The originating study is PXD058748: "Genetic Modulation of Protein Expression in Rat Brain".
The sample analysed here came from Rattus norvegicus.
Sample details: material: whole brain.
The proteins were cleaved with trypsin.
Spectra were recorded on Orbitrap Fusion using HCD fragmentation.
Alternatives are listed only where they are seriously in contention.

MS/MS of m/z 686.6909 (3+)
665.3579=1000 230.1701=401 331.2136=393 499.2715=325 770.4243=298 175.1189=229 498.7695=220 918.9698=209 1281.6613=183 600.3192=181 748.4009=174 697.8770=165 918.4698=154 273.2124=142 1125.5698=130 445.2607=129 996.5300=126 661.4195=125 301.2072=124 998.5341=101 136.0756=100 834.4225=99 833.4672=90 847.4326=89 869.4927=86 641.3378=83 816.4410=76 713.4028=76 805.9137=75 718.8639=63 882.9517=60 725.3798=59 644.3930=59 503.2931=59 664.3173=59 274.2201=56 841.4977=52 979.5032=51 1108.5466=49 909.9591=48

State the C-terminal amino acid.
Arginine (R).

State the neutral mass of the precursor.
2057.051 Da, where the mass equals 3 times (m/z − 1.00728).

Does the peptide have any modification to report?
Yes, the peptide bears a TMT 6/10/11-plex tag on the N-terminus, oxidation on M2 and a TMT 6/10/11-plex tag on K12.

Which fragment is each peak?
y1 +R	175.1189
y3 +K[TMT6plex]E	661.4195
y3 2+	331.2136
y5 +GD	833.4672
y6 +Y	996.5300
y6 2+	498.7695
y7 +E	1125.5698
y9 +GV	1281.6613
y9 2+	641.3378
y10 2+ +L	697.8770
y11 2+ +T	748.4009
y11 3+	499.2715
y12 2+ +D	805.9137
b1 +[TMT6plex]-A	301.2072
b4 +M[Oxidation]DT	664.3173
b6 +LG	834.4225
y3-NH3	644.3930
y5-NH3	816.4410
y6-NH3	979.5032
y7-NH3	1108.5466
b4-CH4SO	600.3192
b5-CH4SO	713.4028
b6-CH4SO	770.4243
b7-CH4SO	869.4927
b8-CH4SO	998.5341
a1	273.2124
precursor-CH4SO 3+	665.3579
imm(Y)	136.0756
whole tag	230.1701

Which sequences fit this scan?
* [TMT6plex]-AM[Oxidation]DTLGVEYGDK[TMT6plex]ER (99%)